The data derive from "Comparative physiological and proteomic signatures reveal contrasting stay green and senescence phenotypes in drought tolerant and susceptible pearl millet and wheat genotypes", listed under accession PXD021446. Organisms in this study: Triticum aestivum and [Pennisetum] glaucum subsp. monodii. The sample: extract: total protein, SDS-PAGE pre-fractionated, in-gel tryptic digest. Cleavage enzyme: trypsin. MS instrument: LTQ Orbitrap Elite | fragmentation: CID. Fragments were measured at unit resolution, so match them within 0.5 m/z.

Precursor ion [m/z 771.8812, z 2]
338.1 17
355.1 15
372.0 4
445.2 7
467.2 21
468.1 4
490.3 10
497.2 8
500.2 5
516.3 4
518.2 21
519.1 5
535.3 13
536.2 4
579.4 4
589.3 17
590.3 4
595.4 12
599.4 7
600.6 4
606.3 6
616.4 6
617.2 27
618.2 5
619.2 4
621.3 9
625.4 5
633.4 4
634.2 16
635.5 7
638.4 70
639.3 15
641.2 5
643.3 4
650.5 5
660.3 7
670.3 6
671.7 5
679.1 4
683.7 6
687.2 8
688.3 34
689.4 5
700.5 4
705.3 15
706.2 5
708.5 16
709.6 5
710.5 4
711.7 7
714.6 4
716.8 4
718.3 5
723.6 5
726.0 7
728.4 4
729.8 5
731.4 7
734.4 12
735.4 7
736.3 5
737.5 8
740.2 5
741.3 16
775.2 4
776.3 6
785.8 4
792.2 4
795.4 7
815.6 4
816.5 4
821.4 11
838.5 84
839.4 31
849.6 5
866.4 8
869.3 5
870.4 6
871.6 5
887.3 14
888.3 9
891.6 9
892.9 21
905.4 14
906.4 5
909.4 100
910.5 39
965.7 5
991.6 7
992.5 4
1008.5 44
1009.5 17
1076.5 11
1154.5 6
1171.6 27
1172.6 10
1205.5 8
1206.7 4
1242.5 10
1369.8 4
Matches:
#1 GNEAYVASIK(carb)EYR (strong, 90%)
Modified residues: carbamylation on K10; Chemical formula: C67H103N19O23; Theoretical neutral mass: 1541.7474 Da; Error: +0.3 ppm; Residues the ladder does not order: G1-E3, Y12-R13
Fragment matches: 338.1: y2 +YR, 467.2: y3 +E, 638.4: y4 +K(carb), 838.5: y6 +SI, 909.4: y7 +A, 1008.5: y8 +V, 1171.6: y9 +Y, 1242.5: y10 +A, 372.0: b4, 535.3: b5 +Y, 634.2: b6 +V, 705.3: b7 +A, 792.2: b8 +S, 905.4: b9 +I, 1076.5: b10 +K(carb), 1205.5: b11 +E, 621.3: y4-NH3, 821.4: y6-NH3, 991.6: y8-NH3, 355.1: b4-NH3, 518.2: b5-NH3, 617.2: b6-NH3, 687.2: b7-H2O, 688.3: b7-NH3, 775.2: b8-NH3, 734.4: y5-NH3 or y12-H2O 2+, 468.1: y3 isotope, 519.1: b5-NH3 isotope, 536.2: b5 isotope, 618.2: b6-NH3 isotope, 639.3: y4 isotope, 689.4: b7-NH3 isotope, 706.2: b7 isotope, 839.4: y6 isotope, 906.4: b9 isotope, 910.5: y7 isotope, 992.5: y8-NH3 isotope, 1009.5: y8 isotope, 1172.6: y9 isotope